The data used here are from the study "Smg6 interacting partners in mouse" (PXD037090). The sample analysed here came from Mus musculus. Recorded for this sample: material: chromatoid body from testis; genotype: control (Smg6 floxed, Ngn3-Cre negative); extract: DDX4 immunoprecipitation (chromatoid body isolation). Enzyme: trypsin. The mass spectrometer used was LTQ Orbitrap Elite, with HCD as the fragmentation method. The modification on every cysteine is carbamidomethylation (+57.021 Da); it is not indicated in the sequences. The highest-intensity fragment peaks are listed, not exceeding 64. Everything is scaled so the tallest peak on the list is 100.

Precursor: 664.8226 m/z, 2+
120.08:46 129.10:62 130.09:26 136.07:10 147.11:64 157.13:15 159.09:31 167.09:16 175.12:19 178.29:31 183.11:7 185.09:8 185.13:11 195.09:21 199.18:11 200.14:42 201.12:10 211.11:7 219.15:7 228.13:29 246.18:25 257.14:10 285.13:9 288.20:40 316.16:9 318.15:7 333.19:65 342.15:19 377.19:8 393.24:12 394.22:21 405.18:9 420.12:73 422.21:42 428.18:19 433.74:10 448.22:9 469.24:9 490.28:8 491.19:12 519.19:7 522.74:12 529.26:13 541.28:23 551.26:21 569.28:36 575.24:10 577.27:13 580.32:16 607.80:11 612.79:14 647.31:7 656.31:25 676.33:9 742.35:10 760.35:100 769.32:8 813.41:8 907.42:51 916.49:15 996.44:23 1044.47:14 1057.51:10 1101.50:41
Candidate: NLGHFPSQDWK [99%]
Modified residues: none | Chemical formula: C61H85N17O17 | Error: -0.2 ppm | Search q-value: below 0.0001 | Measured neutral mass: 1327.631 Da | Order not fixed by the main ion series: P6-Q8
Fragment ions:
120.08 46 immonium F
129.10 62 y1-18
130.09 26 y1-17
136.07 10 ?
147.11 64 y1
157.13 15 ?
159.09 31 immonium W
167.09 16 internal-GH-28
175.12 19 ?
178.29 31 ?
183.11 7 ?
185.09 8 internal-PS
185.13 11 ?
195.09 21 internal-GH
199.18 11 ?
200.14 42 a2
201.12 10 ?
211.11 7 b2-17
219.15 7 ?
228.13 29 b2
246.18 25 ?
257.14 10 internal-HF-28
285.13 9 internal-HF
288.20 40 ?
316.16 9 y2-17
318.15 7 ?
333.19 65 y2
342.15 19 internal-GHF
377.19 8 ?
393.24 12 ?
394.22 21 a4
405.18 9 b4-17
420.12 73 ?
422.21 42 b4
428.18 19 internal-PSQD
433.74 10 ?
448.22 9 y3
469.24 9 ?
490.28 8 ?
491.19 12 ?
519.19 7 ?
522.74 12 y8^2
529.26 13 ?
541.28 23 a5
551.26 21 y9^2
569.28 36 b5
575.24 10 ?
577.27 13 ?
580.32 16 ?
607.80 11 y10^2
612.79 14 ?
647.31 7 ?
656.31 25 p-17^2
676.33 9 ?
742.35 10 y6-18
760.35 100 y6
769.32 8 ?
813.41 8 ?
907.42 51 y7
916.49 15 ?
996.44 23 b9
1044.47 14 y8
1057.51 10 ?
1101.50 41 y9